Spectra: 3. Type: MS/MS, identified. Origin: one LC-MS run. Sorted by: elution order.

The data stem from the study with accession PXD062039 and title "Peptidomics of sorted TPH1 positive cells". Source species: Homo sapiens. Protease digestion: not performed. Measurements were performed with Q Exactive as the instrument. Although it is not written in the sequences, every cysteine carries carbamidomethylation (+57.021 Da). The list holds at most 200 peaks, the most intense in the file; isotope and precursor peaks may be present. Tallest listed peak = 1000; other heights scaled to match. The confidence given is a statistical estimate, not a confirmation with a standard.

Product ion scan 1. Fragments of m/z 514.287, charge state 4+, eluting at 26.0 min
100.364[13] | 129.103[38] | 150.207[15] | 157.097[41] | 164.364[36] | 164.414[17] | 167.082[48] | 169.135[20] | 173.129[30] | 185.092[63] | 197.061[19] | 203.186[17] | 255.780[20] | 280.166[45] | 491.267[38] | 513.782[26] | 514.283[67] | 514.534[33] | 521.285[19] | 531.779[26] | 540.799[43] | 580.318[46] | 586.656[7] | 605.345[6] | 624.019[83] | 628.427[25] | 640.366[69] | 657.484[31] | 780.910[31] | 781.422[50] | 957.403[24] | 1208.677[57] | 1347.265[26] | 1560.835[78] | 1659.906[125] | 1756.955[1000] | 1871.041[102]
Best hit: PSLPVGSHAKVSSPQPRGPR (0.90)
Protein: Gastric inhibitory polypeptide (GIP, P09681)
Residues: 32-51
Measured neutral mass: 2053.119 Da
Labelled peaks: 1756.955: y17; 1659.906: y16; 624.019: y18^3+; 1560.835: y15; 640.366: y12^2+; 185.092: b2; 1208.677: y11; 167.082: b2-H2O; 280.166: b3-H2O; 540.799: y10^2+; 157.097: a2; 491.267: y9^2+

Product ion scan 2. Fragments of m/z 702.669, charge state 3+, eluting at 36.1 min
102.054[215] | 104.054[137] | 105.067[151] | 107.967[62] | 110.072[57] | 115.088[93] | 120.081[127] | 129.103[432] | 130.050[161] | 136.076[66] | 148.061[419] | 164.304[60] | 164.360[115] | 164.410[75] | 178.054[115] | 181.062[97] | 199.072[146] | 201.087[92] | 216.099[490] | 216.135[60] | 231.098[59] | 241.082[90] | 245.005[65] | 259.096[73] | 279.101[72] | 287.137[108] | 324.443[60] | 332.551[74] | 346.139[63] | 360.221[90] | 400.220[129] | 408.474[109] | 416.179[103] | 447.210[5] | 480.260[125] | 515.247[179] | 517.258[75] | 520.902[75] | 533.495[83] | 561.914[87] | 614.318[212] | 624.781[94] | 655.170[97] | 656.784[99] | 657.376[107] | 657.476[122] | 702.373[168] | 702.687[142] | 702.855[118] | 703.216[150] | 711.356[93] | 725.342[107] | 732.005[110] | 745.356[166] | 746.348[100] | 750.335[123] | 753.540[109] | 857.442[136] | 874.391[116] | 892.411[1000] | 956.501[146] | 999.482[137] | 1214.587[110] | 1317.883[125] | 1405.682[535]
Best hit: SQAELKEAVEEPSSKDVME (0.90)
Protein: Chromogranin-A (CHGA, P10645)
Residues: 113-131
Measured neutral mass: 2104.985 Da
Labelled peaks: 892.411: y8; 216.099: b2; 148.061: y1; 102.054: imm(E); 614.318: internal PSSKDV; 515.247: internal PSSKD; 130.050: y1-H2O; 956.501: b9; 199.072: b2-NH3; 104.054: imm(M); 857.442: b8; 400.220: internal PSSK; 874.391: y8-H2O; 1214.587: b11; 287.137: b3; 416.179: b4; 279.101: y2

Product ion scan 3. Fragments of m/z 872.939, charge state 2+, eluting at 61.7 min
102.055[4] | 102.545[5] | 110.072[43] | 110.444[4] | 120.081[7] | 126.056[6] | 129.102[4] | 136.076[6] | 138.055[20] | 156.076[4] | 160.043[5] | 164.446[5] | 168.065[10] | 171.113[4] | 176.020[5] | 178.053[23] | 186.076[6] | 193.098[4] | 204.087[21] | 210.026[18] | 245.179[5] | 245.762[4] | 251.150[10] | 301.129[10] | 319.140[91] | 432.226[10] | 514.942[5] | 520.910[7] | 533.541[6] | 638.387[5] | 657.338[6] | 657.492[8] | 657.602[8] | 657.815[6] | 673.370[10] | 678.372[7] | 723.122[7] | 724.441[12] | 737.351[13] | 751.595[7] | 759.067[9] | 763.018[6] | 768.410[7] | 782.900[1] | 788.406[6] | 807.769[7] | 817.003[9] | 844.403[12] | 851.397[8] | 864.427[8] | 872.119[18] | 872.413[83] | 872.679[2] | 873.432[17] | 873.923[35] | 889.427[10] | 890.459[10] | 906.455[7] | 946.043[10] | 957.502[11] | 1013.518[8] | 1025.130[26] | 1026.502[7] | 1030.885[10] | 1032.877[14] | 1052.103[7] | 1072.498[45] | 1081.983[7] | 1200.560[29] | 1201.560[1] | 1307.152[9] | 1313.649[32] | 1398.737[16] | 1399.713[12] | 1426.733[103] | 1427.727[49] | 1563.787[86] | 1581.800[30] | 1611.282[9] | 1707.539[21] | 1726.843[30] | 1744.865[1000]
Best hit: [-17.0265]-QYDRVAQLDQLLHY (0.90)
Protein: Secretogranin-1 (CHGB, P05060)
Residues: 600-613
Measured neutral mass: 1743.863 Da
Labelled peaks: 1744.865: p; 1426.733: b12; 319.140: y2; 1563.787: b13; 1427.727: b12 13C; 1072.498: b9; 110.072: imm(H); 1313.649: b11; 1200.560: b10; 1398.737: a12; 844.403: b7; 432.226: y3; 673.370: y5; 301.129: y2-H2O; 864.427: p-NH3^2+; 678.372: y11^2+; 136.076: imm(Y); 788.406: y6; 657.338: b11^2+; 1201.560: b10 13C